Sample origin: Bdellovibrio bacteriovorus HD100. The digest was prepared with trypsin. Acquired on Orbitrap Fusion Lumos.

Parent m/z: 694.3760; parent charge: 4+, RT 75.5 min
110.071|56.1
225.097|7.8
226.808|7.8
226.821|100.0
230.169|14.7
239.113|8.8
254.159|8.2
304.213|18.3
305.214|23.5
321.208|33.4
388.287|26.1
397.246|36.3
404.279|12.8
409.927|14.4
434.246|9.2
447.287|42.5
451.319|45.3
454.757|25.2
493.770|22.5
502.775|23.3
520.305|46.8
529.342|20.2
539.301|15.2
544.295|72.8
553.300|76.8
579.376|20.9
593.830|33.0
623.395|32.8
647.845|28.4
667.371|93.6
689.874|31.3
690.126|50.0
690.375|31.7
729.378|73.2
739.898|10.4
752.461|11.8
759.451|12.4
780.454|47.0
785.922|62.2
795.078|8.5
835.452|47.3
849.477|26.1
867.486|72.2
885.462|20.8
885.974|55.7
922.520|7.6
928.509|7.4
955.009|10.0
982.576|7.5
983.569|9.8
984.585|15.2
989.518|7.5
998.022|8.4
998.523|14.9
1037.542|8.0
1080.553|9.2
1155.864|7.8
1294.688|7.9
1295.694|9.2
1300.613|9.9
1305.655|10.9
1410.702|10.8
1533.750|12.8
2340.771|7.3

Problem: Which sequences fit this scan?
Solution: (+304.21)-SGAFISHTVLYTLGDDADRK(+304.21)
Probability: 0.99

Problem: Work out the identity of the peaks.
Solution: immonium H = 110.071, internal SH = 225.097, internal HT = 239.113, y2²⁺ = 304.213, whole tag = 305.214, y4²⁺ = 397.246, y1 = 451.319, y5²⁺ = 454.757, b7-H2O²⁺ = 493.770, b7²⁺ = 502.775, b3 = 520.305, b8-H2O²⁺ = 544.295, b8²⁺ = 553.300, b9-H2O²⁺ = 593.830, y9²⁺ = 647.845, b4 = 667.371, precursor-H2O⁴⁺ = 689.874, precursor-NH3⁴⁺ = 690.126, precursor-NH3⁴⁺ isotope = 690.375, y10²⁺ = 729.378, a5 = 752.461, b5 = 780.454, y11²⁺ = 785.922, y12²⁺ = 835.452, b6-H2O = 849.477, b6 = 867.486, y13²⁺ = 885.974, y15-NH3²⁺ = 989.518, y15²⁺ = 998.022, y15²⁺ isotope = 998.523, y7 = 1080.553, y9 = 1294.688, y9 isotope = 1295.694

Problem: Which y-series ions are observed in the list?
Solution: y1, y2, y4, y5, y7, y9, y10, y11, y12, y13 and y15.

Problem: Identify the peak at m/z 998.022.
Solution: The ion observed at m/z 998.022 is y15²⁺. It represents the last 15 residues (SHTVLYTLGDDADRK), charge 2+.